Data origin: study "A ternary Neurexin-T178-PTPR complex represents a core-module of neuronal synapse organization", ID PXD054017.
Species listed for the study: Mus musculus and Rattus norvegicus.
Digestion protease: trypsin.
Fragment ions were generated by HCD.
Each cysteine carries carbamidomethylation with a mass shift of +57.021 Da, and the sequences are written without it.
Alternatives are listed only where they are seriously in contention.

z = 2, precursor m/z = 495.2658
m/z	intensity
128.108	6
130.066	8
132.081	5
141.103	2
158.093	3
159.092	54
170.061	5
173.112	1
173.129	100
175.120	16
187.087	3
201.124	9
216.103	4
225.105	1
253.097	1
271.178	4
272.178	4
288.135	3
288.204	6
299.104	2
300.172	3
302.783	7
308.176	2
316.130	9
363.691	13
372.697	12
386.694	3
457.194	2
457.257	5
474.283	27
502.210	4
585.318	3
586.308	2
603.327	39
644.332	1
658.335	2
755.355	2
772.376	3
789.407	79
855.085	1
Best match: SLWEWLR
Match confidence: 0.99
Close rivals: none
Modifications: none
Elemental formula: C48H68N12O11
Calculated monoisotopic mass: 988.5131 Da
Mass error: +4.0 ppm
Backbone bonds with an ion: 5 of 6
Neutral mass: 988.517 Da
Annotation: 175.120 is y1 | 288.204 is y2 | 474.283 is y3 | 603.327 is y4 | 789.407 is y5 | 201.124 is b2 | 158.093 is y1-NH3 | 271.178 is y2-NH3 | 457.257 is y3-NH3 | 585.318 is y4-H2O | 772.376 is y5-NH3 | 386.694 is y5-NH3^2+ | 173.129 is a2 | 272.178 is internal LW-CO | 288.135 is internal WE-CO | 300.172 is internal LW | 316.130 is internal WE | 502.210 is internal WEW | 159.092 is W immonium